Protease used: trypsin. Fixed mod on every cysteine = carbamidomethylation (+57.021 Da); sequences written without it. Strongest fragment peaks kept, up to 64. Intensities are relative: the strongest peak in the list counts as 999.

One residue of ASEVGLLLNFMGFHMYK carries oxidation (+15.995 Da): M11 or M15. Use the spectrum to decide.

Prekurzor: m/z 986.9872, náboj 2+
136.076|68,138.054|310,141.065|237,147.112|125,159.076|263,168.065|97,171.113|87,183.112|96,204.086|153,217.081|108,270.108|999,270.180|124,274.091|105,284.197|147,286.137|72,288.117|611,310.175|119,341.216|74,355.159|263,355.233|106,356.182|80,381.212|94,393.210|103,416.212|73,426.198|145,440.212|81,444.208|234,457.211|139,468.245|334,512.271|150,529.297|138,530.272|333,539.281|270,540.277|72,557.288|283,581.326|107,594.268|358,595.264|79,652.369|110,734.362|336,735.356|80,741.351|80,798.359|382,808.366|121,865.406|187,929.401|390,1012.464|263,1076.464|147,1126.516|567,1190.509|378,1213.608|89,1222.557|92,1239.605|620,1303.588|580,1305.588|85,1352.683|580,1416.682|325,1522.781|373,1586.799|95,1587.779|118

ASEVGLLLNFMGFHM[+15.9949]YK, modified at M15. Modification at M15 explains y3+ at 457.211, y4+ at 594.268 and y6+ at 798.359; modification at M11 does not.

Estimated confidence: near certain, 99%
Annotation: 147.11 y1+, 310.18 y2+, 457.21 y3+, 594.27 y4+, 798.36 y6+, 929.40 y7+, 1076.46 y8+, 1190.51 y9+, 1303.59 y10+, 1416.68 y11+, 1586.80 y13+, 159.08 b2+, 288.12 b3+, 444.21 b5+, 557.29 b6+, 393.21 y3-CH4SO+, 530.27 y4-CH4SO+, 734.36 y6-CH4SO+, 865.41 y7-CH4SO+, 1012.46 y8-CH4SO+, 1126.52 y9-CH4SO+, 1352.68 y11-CH4SO+, 1522.78 y13-CH4SO+, 141.07 b2-H2O+, 270.11 b3-H2O+, 426.20 b5-H2O+, 539.28 b6-H2O+, 652.37 b7-H2O+, 416.21 a5+, 529.30 a6+, 171.11 int GL, 217.08 int SE, 270.18 int VGL, 284.20 int GLL, 286.14 int EVG, 341.22 int LLN, 136.08 Imm-Y